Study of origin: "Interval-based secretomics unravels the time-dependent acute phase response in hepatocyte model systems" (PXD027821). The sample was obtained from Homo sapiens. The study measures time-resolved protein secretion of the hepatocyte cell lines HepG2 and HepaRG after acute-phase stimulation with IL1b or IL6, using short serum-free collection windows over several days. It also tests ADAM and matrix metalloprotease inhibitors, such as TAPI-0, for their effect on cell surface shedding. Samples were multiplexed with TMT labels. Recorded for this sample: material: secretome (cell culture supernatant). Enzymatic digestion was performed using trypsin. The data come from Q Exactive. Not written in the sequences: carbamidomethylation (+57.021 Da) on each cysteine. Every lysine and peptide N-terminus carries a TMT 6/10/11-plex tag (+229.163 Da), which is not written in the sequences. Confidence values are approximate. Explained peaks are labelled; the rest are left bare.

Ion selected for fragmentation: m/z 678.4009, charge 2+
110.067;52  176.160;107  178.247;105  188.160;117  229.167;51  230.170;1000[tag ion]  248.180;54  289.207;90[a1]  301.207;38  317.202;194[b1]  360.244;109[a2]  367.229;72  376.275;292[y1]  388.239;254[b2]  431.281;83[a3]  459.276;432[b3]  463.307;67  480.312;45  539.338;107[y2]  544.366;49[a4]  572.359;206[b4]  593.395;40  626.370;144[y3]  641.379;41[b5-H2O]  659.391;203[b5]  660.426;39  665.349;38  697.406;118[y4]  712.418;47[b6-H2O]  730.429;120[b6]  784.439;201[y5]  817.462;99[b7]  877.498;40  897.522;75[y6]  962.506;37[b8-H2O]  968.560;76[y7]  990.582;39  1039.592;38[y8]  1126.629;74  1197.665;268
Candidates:
* SAALSASYK, confident
PTMs: only the fixed ones
Molecular formula: C55[13C]8H104N12[15N]2O18
Taxon: Homo sapiens
Specificity: one end was not made by the enzyme